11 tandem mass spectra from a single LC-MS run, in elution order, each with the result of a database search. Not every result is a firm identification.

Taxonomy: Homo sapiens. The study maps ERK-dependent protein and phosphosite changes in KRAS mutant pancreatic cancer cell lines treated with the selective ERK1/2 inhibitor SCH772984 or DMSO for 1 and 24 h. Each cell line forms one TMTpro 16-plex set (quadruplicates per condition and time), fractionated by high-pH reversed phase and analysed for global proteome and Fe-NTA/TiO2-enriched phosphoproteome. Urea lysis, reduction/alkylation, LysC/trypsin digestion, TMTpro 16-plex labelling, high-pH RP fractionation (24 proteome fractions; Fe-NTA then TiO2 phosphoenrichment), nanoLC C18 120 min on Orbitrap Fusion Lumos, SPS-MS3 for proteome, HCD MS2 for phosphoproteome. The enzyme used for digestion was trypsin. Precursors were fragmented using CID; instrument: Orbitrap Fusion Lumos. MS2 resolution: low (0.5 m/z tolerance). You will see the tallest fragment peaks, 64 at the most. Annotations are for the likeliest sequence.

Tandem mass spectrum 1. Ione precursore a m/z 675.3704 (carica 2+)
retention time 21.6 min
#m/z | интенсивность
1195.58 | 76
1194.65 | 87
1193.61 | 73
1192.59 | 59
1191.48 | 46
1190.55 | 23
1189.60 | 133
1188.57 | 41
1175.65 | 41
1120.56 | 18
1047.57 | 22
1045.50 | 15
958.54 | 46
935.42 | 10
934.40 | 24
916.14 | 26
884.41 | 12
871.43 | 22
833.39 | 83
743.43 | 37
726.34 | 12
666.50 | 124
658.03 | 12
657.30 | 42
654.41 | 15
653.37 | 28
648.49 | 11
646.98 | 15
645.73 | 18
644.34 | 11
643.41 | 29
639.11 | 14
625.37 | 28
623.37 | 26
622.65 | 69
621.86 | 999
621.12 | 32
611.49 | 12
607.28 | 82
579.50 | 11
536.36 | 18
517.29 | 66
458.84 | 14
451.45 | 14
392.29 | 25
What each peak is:
mz,ion
517.29,y4
743.43,y6
871.43,y8
958.54,y9
392.29,b1
607.28,b4
833.39,b6
934.40,b7
1047.57,b8
1175.65,b9
666.50,prec-18^2
935.42,b7 M+1
Candidates:
- (tmtpro)-SSGAPETLQR | secure, 99%
Precursor mass error: -0.7 ppm; Share of listed intensity explained: 22%; Source protein: Threonine--tRNA ligase, mitochondrial (TARS2, Q9BW92); Residues whose order the peaks leave open: G3-A4, P5-E6

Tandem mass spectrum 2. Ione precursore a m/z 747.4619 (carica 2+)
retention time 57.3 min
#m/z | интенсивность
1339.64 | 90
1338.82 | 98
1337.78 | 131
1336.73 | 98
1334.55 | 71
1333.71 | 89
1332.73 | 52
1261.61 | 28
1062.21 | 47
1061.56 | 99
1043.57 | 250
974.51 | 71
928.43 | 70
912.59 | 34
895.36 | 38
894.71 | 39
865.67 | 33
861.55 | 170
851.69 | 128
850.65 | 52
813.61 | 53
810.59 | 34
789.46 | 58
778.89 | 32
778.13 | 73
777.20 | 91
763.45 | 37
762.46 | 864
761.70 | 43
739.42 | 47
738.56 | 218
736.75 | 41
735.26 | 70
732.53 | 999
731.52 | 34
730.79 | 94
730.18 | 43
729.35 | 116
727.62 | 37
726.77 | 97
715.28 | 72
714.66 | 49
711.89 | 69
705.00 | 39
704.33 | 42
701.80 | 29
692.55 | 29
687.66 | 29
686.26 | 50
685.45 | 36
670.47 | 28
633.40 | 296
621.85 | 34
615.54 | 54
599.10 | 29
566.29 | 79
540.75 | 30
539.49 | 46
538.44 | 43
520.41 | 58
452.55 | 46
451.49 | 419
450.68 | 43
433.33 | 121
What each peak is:
mz,ion
451.49,y1
566.29,y2
762.46,y4
861.55,y5
974.51,y6
1061.56,y7
433.33,b1
520.41,b2
633.40,b3
732.53,b4
928.43,b6
1043.57,b7
738.56,prec-18^2
452.55,y1 M+1
763.45,y4 M+1
Candidates:
- (tmtpro)-QSLVPVDK(tmtpro) | secure, 99%
Precursor mass error: -1.2 ppm; Share of listed intensity explained: 58%; Source protein: FAST kinase domain-containing protein 2, mitochondrial (FASTKD2, Q9NYY8); Residues whose order the peaks leave open: P5-V6

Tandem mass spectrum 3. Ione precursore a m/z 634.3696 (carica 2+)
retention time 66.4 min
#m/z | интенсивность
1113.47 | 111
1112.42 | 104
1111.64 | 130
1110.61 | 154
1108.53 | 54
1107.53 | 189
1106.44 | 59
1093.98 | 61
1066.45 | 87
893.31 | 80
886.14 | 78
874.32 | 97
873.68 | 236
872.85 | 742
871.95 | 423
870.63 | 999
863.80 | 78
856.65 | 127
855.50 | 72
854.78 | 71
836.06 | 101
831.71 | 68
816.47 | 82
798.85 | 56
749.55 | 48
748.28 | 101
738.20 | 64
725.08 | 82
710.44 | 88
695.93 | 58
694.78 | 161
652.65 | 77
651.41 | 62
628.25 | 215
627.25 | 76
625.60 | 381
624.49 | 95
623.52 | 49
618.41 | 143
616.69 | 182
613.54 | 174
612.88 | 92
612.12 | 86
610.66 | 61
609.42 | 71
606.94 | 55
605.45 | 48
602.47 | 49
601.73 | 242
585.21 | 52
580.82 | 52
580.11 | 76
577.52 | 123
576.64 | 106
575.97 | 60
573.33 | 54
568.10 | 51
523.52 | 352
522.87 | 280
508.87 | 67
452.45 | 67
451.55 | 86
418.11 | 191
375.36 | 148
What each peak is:
mz,ion
375.36,y3
816.47,y7
523.52,b2
651.41,b3
623.52,a3
625.60,prec-18^2
Candidates:
- (tmtpro)-FAQLELSR | probable, 90%
Precursor mass error: -0.8 ppm; Share of listed intensity explained: 12%; Source protein: Protein arginine N-methyltransferase 6 (PRMT6, Q96LA8); Residues whose order the peaks leave open: L4-E5, L6-R8

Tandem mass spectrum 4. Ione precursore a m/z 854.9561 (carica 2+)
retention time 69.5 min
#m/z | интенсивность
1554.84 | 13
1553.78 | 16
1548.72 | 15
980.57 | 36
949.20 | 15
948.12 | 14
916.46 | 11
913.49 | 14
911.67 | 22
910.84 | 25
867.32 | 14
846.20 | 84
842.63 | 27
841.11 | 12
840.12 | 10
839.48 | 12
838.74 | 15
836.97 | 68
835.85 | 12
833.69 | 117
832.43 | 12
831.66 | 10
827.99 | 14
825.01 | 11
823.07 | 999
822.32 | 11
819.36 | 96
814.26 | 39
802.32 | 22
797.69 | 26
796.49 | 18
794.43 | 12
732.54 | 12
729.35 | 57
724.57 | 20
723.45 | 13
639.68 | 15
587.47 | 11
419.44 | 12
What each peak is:
mz,ion
729.35,y6
842.63,y7
980.57,b6
846.20,prec-18^2
Candidates:
- (tmtpro)-NTM(ox)EALPAC(cam)LLR | probable, 90%
Precursor mass error: +0.2 ppm; Share of listed intensity explained: 10%; Source protein: Thymidine kinase, cytosolic (TK1, P04183); Residues whose order the peaks leave open: N1-A5, P7-R12

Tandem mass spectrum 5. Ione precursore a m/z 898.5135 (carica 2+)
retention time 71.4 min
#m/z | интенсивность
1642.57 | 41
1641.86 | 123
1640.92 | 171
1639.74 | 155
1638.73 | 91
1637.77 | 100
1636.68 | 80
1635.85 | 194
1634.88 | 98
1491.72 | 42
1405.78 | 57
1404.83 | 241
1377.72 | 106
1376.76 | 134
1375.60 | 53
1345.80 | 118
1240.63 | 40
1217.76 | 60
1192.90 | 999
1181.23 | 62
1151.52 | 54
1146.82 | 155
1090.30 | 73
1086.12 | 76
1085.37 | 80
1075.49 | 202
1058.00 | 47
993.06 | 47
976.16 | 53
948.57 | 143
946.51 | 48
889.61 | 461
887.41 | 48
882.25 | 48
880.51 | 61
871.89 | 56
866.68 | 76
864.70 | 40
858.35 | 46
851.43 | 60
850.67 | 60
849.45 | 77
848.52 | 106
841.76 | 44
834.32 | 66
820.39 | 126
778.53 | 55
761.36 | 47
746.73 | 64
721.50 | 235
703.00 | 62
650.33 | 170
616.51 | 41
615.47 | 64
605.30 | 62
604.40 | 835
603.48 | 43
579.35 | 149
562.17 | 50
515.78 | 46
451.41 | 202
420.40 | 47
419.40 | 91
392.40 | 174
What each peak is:
mz,ion
451.41,y1
579.35,y2
650.33,y3
721.50,y4
948.57,y7
1192.90,y9
1404.83,y11
703.00,y11^2
392.40,b1
604.40,b3
848.52,b5
1075.49,b8
1146.82,b9
1217.76,b10
1345.80,b11
887.41,b6-18
820.39,y5 or a5
889.61,prec-18^2
605.30,b3 M+1
1405.78,y11 M+1
Candidates:
- (tmtpro)-SPDPFGAVAAQK(tmtpro) | secure, 99%
Precursor mass error: -0.0 ppm; Share of listed intensity explained: 59%; Source protein: TSC22 domain family protein 4 (TSC22D4, Q9Y3Q8); Residues whose order the peaks leave open: P2-D3, P4-F5, G6-V8

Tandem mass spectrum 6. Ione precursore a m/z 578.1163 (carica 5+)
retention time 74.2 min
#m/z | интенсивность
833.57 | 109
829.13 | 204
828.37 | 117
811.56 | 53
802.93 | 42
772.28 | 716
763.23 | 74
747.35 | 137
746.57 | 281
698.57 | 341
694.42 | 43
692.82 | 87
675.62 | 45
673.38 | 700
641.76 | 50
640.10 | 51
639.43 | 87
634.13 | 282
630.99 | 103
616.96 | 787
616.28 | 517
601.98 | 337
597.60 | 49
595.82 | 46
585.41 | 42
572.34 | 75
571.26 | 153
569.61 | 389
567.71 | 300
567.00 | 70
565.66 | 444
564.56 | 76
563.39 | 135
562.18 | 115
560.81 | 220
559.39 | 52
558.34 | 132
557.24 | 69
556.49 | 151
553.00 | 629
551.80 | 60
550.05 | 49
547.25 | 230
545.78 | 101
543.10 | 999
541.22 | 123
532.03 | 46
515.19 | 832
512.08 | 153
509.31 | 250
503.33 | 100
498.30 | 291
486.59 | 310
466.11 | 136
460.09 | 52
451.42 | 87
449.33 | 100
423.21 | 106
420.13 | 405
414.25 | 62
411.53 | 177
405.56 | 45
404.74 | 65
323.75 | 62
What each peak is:
mz,ion
451.42,y1
543.10,y6^2
673.38,y8^2
746.57,y9^2
541.22,y10^3
420.13,b2^2
512.08,b4^2
569.61,b5^2
634.13,b6^2
698.57,b7^2
772.28,b8^2
828.37,b9^2
Candidates:
- (tmtpro)-TK(tmtpro)PSDEEM(ox)LFIYGHYK(tmtpro) | secure, 99%
Precursor mass error: -0.1 ppm; Share of listed intensity explained: 35%; Source protein: Acyl-CoA-binding protein (DBI, P07108); Residues whose order the peaks leave open: T1-K2, P3-S4, I11-Y15

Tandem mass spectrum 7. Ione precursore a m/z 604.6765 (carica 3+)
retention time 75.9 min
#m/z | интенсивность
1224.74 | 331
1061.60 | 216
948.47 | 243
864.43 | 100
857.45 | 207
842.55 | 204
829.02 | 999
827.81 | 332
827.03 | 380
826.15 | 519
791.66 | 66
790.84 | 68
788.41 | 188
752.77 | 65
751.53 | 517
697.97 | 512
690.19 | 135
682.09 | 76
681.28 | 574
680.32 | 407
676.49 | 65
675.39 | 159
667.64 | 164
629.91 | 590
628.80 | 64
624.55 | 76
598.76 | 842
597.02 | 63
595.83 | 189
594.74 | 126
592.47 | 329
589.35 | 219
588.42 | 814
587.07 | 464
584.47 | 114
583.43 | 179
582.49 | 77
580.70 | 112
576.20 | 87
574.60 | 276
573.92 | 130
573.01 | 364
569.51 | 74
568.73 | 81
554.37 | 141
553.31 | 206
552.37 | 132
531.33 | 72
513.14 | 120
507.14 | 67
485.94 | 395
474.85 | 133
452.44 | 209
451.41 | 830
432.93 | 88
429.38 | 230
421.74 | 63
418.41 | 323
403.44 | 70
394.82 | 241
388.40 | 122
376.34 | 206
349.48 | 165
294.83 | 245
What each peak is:
mz,ion
451.41,y1
588.42,y2
294.83,y2^2
751.53,y3
376.34,y3^2
432.93,y4^2
513.14,y5^2
697.97,y8^2
418.41,b1
675.39,b3
788.41,b4
394.82,b4^2
948.47,b5
474.85,b5^2
1061.60,b6
531.33,b6^2
1224.74,b7
681.28,b8^2
598.76,prec-18^3
452.44,y1 M+1
589.35,y2 M+1
676.49,b3 M+1
Candidates:
- (tmtpro)-LPC(cam)LC(cam)IYHK(tmtpro) | secure, 99%
Precursor mass error: -0.4 ppm; Share of listed intensity explained: 45%; Residues whose order the peaks leave open: P2-C3

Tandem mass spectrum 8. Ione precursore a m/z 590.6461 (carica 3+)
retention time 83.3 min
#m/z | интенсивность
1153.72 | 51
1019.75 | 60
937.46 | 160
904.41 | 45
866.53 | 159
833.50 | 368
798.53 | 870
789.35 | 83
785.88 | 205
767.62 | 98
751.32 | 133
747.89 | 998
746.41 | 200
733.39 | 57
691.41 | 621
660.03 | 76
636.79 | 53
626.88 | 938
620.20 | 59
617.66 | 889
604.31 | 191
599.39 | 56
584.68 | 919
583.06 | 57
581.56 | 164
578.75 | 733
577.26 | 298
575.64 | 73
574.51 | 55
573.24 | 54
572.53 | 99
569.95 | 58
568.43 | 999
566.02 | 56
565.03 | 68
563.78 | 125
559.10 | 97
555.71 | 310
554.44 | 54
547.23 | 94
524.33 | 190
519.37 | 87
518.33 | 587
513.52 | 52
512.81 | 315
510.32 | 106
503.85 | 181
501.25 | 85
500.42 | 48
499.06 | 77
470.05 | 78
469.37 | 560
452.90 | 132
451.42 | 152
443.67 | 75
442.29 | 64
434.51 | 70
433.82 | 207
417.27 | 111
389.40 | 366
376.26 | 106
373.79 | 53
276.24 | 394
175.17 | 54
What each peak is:
mz,ion
175.17,y1
276.24,y2
389.40,y3
518.33,y4
746.41,y6
373.79,y6^2
833.50,y7
417.27,y7^2
904.41,y8
452.90,y8^2
510.32,y9^2
547.23,b2
604.31,b3
751.32,b4
376.26,b4^2
866.53,b5
433.82,b5^2
937.46,b6
469.37,b6^2
512.81,b7^2
1153.72,b8
577.26,b8^2
626.88,b9^2
691.41,b10^2
747.89,b11^2
798.53,b12^2
500.42,y4-18
599.39,y5-18
660.03,y12-18^2
733.39,b4-18
503.85,b7-18^2
568.43,b8-18^2
789.35,b12-18^2
501.25,y4-17 or y9-18^2
617.66,y5 or b9-18^2
584.68,prec-18^3
Candidates:
- (tmtpro)-ELGFDASEVELTR | secure, 99%
Precursor mass error: -0.2 ppm; Share of listed intensity explained: 78%; Source protein: CCN family member 1 (CCN1, O00622); Residues whose order the peaks leave open: E1-L2

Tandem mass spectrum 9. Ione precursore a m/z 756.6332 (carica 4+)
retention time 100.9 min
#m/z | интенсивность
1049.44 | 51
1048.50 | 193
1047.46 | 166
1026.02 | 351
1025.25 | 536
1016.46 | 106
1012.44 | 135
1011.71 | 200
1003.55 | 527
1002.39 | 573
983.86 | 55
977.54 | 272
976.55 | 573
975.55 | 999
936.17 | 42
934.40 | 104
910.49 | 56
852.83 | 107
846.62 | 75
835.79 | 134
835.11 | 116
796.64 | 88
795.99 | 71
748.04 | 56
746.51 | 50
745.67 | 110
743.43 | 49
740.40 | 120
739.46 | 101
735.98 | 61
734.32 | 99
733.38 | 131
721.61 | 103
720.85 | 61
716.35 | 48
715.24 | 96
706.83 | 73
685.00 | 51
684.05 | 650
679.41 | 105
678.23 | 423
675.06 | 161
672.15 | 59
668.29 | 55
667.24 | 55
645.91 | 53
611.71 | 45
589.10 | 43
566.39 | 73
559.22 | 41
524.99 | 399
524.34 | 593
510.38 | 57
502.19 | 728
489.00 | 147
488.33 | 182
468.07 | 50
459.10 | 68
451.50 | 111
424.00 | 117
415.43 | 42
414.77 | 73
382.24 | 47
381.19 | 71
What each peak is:
mz,ion
1002.39,y9
835.11,y16^2
1025.25,y20^2
733.38,b4
846.62,b5
975.55,b6
1011.71,b17^2
715.24,b4-18
716.35,b4-18 M+1
Candidates:
- (tmtpro)-LLDSLEPPGEPGPSTNIPENDTVDGR | uncertain, 60%
- other | uncertain, 40%

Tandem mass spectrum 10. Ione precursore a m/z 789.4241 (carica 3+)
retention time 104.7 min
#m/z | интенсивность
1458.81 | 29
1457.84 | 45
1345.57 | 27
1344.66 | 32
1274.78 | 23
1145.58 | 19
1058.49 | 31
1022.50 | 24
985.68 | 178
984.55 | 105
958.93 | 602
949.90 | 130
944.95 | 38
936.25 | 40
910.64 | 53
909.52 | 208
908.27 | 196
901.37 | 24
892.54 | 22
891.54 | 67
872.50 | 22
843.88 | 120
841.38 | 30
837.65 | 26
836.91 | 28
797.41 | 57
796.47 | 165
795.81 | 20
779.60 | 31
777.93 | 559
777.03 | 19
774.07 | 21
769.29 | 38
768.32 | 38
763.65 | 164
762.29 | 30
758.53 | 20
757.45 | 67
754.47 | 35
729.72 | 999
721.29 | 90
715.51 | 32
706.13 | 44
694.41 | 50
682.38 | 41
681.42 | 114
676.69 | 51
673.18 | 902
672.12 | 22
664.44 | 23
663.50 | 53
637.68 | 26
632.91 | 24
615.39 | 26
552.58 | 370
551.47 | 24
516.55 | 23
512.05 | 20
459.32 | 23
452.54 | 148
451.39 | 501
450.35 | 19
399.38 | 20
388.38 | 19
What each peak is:
mz,ion
451.39,y1
552.58,y2
681.42,y3
796.47,y4
909.52,y5
615.39,b2
872.50,b5
985.68,b6
1145.58,b7
1344.66,b9
673.18,b9^2
1457.84,b10
729.72,b10^2
843.88,b12^2
908.27,b13^2
958.93,b14^2
663.50,y3-18
891.54,y5-18
452.54,y1 M+1
682.38,y3 M+1
797.41,y4 M+1
910.64,y5 M+1
1345.57,b9 M+1
1458.81,b10 M+1
Candidates:
- (tmtpro)-M(ox)YGISLC(cam)QAILDETK(tmtpro) | secure, 99%
Precursor mass error: -0.6 ppm; Share of listed intensity explained: 71%; Source protein: Annexin A1 (ANXA1, P04083); Residues whose order the peaks leave open: M1-Y2, G3-S5, Q8-A9

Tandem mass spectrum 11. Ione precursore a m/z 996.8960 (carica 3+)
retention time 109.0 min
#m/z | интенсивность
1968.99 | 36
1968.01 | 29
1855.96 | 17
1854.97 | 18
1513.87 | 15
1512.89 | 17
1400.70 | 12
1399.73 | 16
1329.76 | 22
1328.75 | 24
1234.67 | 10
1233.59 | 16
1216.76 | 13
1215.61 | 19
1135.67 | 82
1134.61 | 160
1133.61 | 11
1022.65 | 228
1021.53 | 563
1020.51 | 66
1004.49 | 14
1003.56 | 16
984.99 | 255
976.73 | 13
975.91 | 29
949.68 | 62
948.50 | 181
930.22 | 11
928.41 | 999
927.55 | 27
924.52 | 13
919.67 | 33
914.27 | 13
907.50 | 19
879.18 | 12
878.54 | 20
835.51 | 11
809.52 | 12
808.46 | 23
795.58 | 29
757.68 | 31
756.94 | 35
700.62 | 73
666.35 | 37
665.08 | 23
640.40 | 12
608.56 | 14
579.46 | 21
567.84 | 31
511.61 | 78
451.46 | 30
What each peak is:
mz,ion
451.46,y1
579.46,y2
666.35,y3
924.52,y5
1021.53,y6
1134.61,y7
567.84,y7^2
948.50,b6
1328.75,b10
665.08,b10^2
700.62,b11^2
1512.89,b12
756.94,b12^2
928.41,b15^2
1968.01,b16
984.99,b16^2
949.68,b6 M+1
1022.65,y6 M+1
1135.67,y7 M+1
1329.76,b10 M+1
1513.87,b12 M+1
1968.99,b16 M+1
Candidates:
- (tmtpro)-TDLSNIPGLLAIDQVLPEESQK(tmtpro) | secure, 99%
Precursor mass error: -0.5 ppm; Share of listed intensity explained: 83%; Source protein: WD repeat-containing protein 44 (WDR44, Q5JSH3); Residues whose order the peaks leave open: T1-I6, P7-L10, D13-V15